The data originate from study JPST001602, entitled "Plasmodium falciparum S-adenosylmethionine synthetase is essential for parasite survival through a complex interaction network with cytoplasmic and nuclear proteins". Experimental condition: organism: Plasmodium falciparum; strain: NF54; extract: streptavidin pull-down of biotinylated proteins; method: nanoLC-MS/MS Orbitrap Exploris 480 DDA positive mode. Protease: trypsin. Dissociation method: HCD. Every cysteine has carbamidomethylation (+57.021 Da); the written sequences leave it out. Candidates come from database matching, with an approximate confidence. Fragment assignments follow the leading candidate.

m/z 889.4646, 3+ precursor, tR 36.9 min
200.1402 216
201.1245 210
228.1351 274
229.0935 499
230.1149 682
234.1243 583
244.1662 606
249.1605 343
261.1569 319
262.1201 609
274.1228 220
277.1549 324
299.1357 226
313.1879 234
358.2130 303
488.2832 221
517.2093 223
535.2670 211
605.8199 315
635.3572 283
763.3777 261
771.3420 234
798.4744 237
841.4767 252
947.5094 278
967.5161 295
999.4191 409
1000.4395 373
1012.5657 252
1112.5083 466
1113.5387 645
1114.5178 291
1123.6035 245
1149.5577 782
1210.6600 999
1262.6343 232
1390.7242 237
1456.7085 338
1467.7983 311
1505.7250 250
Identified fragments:
244.17	y2
798.47	y7
1012.57	y9
1210.66	y11
262.12	b2
1456.71	b13
234.12	a2
313.19	int. VVN
Best candidate: NFNIDIHSSVTVEPTDVVNIEVPK (possible, 60%)